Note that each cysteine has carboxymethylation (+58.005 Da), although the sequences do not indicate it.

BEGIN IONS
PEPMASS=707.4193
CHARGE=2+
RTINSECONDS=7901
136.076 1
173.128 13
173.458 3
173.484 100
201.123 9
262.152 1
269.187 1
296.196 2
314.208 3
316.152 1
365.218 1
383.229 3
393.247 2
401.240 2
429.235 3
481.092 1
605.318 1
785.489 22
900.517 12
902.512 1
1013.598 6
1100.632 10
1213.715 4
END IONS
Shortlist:
1) SILSLDPLSLISR: 0.99
Mods: none; Chemical formula: C63H112N16O20; Theoretical neutral mass: 1412.8239 Da; Matched intensity: 46%; Cleavages seen: 6 of 12; Observed mass: 1412.824 Da
Assignments: 173.128 = a2, 201.123 = b2, 262.152 = y2, 296.196 = b3-H2O, 314.208 = b3, 316.152 = int. SLD, 383.229 = b4-H2O, 393.247 = y7++, 401.240 = b4, 429.235 = int. LSLD, 785.489 = y7, 900.517 = y8, 1013.598 = y9, 1100.632 = y10, 1213.715 = y11

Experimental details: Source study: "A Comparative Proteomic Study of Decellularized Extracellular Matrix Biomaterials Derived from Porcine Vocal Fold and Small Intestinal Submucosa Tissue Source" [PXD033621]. organism=Sus scrofa. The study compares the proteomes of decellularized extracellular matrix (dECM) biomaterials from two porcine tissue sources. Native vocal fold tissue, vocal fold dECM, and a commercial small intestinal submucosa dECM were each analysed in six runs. The sample: material: vocal fold; treatment: native (not decellularized). Protease: trypsin. Mass spectrometer: Orbitrap Fusion.